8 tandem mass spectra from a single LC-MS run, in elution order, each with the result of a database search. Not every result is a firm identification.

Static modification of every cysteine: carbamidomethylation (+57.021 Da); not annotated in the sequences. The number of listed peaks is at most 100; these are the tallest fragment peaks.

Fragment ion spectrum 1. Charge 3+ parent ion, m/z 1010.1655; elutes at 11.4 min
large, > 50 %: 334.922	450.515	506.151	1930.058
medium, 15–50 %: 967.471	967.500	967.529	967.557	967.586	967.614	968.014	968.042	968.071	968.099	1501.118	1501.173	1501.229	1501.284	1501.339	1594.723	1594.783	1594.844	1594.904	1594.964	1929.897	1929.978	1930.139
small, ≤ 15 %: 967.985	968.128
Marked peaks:
1594.723  b14
1929.978  y16
Best match: TEELNREVAGHTEQLQMSRSEVTDLR
Confidence in the match: 0.50
Not ruled out: -

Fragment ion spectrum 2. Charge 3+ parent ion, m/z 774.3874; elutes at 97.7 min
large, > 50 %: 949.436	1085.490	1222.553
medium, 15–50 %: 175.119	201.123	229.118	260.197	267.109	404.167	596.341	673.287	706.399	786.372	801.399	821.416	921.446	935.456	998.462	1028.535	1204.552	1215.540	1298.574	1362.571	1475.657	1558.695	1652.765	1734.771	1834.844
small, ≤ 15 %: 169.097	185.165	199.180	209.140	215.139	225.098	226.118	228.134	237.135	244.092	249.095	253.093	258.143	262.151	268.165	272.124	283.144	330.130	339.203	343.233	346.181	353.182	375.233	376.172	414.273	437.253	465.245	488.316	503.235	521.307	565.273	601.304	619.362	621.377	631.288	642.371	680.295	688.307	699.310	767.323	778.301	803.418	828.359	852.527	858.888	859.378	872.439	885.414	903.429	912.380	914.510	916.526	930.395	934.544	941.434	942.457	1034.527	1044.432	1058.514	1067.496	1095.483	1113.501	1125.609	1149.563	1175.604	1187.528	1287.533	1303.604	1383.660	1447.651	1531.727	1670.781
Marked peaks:
258.143  internal-TGV
260.197  y2
673.287  b6
786.372  b7
858.888  b15-H2O++
859.378  b15-NH3++
921.446  a8
949.436  b8
1215.540  b10
1298.574  b11-CH4SO
1362.571  b11
1475.657  b12
1558.695  b13-H2O
1670.781  b15-CH4SO
1734.771  b15
Best match: TREGNDLYHEM[Oxidation]ITTGVIDLK
Confidence in the match: 0.90
Not ruled out: -
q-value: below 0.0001
Species: Schistosoma mansoni
Residues whose order the peaks leave open: T1-D6, H9-E10, T13-G15, V16-D18, L19-K20
Likely co-fragmented peptide: AGALDHDSYNQDVNDSMLISR (3+, m/z 774.35): y1 175.119, y2 262.151, y3 375.233, y4 488.316, b6 565.273, y5 619.362, b7 680.295, y7 821.416, b9 930.395, y8 935.456, y9 1034.527, b10 1044.432, y10 1149.563

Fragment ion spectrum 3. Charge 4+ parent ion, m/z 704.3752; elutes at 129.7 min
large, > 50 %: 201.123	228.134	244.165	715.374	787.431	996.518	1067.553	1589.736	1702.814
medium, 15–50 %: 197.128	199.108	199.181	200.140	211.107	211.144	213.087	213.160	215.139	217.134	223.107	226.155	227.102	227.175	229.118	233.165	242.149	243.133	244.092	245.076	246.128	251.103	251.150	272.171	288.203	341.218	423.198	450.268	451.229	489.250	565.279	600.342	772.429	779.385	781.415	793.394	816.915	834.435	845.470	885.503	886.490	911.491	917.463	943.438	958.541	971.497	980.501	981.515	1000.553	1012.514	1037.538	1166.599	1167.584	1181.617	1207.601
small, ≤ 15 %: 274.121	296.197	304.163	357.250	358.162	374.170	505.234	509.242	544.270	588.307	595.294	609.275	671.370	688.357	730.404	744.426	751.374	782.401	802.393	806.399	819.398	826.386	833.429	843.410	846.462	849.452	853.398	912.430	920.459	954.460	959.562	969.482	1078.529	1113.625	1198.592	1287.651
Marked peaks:
213.160  b2
226.155  y2-H2O
244.165  y2
357.250  y3
730.404  y7
787.431  y8
886.490  y9
1589.736  b14
1702.814  b15
Best match: VLEDAGM[Oxidation]KKEDIDEIILVGGSTQIPK
Confidence in the match: 0.90
Not ruled out: -
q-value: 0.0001
Species: Schistosoma mansoni
Residues whose order the peaks leave open: V1-L2, E3-E14, G20-Q23, P25-K26

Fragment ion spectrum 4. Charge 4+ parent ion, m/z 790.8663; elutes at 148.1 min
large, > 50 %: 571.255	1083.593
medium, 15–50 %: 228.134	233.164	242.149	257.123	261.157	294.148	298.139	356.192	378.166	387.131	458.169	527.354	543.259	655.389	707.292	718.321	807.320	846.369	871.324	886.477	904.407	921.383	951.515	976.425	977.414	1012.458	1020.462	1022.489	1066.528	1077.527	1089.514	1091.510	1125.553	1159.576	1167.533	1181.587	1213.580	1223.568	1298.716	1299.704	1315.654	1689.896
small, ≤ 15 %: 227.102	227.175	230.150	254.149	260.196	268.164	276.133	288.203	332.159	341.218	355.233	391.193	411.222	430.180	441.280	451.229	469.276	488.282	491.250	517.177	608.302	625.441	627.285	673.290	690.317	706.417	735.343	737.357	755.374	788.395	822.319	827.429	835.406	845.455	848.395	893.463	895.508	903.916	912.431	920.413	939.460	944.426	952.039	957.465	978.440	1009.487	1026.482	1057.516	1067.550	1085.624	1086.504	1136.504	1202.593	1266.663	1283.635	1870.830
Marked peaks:
228.134  internal-AGV
230.150  y2-CH4SO
294.148  y2
298.139  internal-PEA
332.159  internal-PSF
387.131  b3
411.222  internal-PEAL
458.169  b4
543.259  a5
571.255  b5
608.302  y5
718.321  b6
737.357  y6-H2O
755.374  y6
846.369  b7
939.460  y8-H2O
957.465  y8
1012.458  b9-H2O
1086.504  y9
1159.576  y10-CH4SO
1223.568  y10
1315.654  y12-CH4SO
1870.830  y17
Best match: CPEALFQPSFLGM[Oxidation]ESAGVHETTFNSIM[Oxidation]K
Confidence in the match: 0.90
Not ruled out: -
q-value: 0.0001
Species: Schistosoma mansoni
Residues whose order the peaks leave open: C1-E3, P8-L11, G12-V18, N24-I26, M27-K28

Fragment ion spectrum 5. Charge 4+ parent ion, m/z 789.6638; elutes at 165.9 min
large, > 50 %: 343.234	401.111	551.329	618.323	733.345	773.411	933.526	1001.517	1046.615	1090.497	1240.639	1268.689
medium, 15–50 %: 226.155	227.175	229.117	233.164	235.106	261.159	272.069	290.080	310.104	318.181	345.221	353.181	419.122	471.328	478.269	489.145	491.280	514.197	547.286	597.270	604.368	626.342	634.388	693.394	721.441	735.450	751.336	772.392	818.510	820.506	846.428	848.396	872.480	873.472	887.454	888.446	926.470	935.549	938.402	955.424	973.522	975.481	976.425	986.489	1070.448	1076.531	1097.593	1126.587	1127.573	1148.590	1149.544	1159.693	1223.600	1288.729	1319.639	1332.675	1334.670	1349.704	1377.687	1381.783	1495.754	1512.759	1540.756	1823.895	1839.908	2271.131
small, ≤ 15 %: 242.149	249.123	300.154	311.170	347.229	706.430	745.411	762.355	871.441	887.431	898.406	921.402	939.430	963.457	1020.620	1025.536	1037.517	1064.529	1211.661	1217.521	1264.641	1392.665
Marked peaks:
235.106  b2
343.234  y3
471.328  y4
626.342  y11-NH3++
634.388  y5
735.450  y6
935.549  y8
1037.517  b18++
1211.661  y10
1268.689  y11
1381.783  y12
Best match: SFNTVEIRPEMLGHYLGEFSITYKPVK
Confidence in the match: 0.90
Not ruled out: -
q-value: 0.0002
Species: Schistosoma mansoni
Residues whose order the peaks leave open: S1-F2, N3-Y15, S20-I21, P25-K27

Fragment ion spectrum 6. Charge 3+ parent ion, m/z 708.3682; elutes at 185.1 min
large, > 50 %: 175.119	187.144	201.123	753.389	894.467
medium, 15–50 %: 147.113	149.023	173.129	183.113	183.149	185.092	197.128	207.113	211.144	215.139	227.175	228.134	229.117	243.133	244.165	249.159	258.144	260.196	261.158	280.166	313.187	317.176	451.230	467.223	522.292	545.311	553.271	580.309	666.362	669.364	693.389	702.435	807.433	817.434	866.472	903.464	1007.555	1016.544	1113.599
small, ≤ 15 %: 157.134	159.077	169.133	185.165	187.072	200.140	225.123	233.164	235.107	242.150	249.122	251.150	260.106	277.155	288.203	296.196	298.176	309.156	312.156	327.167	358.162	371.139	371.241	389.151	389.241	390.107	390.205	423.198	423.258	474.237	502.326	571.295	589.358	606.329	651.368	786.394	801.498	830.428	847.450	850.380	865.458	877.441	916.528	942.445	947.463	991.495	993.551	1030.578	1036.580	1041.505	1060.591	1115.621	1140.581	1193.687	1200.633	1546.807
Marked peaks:
147.113  y1
159.077  a2
187.072  b2
260.196  y2
423.258  y3
545.311  y9-NH3++
847.450  y7-H2O
865.458  y7
903.464  y15-H2O++
993.551  y8
1193.687  y10
1546.807  y13-NH3
Best match: ADLEMQIESLKEELAYLK
Confidence in the match: 0.60
Not ruled out: -
Likely co-fragmented peptide: TIKPQTITTMLSNLLYER (3+, m/z 708.06): y1 175.119, b2 215.139, y3 467.223, y4 580.309, y5 693.389, y6 807.433, y7 894.467, y8 1007.555

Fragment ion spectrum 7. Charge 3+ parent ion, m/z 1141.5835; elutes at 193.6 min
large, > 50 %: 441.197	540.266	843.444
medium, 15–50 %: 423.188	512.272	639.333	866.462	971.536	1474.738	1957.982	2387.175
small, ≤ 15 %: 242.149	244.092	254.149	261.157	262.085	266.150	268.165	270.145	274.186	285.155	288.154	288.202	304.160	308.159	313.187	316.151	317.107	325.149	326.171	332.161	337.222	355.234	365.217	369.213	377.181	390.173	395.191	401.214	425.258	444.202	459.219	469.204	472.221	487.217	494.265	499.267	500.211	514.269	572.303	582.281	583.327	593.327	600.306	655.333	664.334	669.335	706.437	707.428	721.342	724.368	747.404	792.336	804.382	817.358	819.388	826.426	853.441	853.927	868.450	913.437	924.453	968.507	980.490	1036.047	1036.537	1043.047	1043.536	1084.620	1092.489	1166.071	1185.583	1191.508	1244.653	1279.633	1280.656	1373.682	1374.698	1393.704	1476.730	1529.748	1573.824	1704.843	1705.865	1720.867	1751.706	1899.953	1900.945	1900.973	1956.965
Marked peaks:
254.149  internal-GPV
268.165  internal-LGP
285.155  internal-NIG
288.202  y2
308.159  b3-H2O
313.187  internal-VVN
316.151  internal-TDV
317.107  internal-GGSD
326.171  b3
332.161  internal-MVT
423.188  b4-H2O
425.258  y3
441.197  b4
499.267  internal-CLKP
512.272  a5
540.266  b5
583.327  y5
639.333  b6
669.335  internal-PYASHI
826.426  y7-NH3
843.444  y7
866.462  b8
971.536  y8
1036.047  y18++
1084.620  y9
1185.583  y22-NH3++
1244.653  y10
1373.682  y11
1474.738  y12
1573.824  y13
1704.843  y14
1900.973  y16
1957.982  y17
2387.175  y22
Best match: [Gln->pyro-Glu]-QITDVVNIGIGGSDLGPVMVTECLKPYASHIR
Confidence in the match: 0.99
Not ruled out: -
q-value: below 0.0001
Species: Schistosoma mansoni
Residues whose order the peaks leave open: Q1-T3, N7-I8, G9-I10, G11-D14, P17-V18, P26-Y27, A28-S29, I31-R32

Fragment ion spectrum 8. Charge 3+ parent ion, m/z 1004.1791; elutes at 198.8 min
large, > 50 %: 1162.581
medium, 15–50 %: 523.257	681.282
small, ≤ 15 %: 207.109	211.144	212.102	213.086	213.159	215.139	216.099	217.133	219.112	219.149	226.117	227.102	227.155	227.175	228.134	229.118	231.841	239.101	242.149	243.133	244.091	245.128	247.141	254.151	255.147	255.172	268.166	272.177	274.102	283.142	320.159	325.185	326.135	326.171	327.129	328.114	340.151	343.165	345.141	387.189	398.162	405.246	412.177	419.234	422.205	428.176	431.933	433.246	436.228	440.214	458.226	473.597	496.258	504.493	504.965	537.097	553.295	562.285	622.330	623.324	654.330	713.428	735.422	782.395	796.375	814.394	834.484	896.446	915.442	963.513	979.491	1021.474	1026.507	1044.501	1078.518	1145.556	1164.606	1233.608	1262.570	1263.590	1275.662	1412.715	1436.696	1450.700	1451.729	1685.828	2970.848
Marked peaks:
226.117  internal-PAG
244.091  internal-AGD
272.177  a2
428.176  internal-PAGDS
1145.556  y10-NH3
1162.581  y10
1275.662  y11
1412.715  y12
1685.828  y14
Best match: WLPAGDSLLQMICIHLPSPVTSQQYR
Confidence in the match: 0.60
Not ruled out: -

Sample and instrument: This one is from Schistosoma mansoni. Enzyme used for proteolysis: trypsin.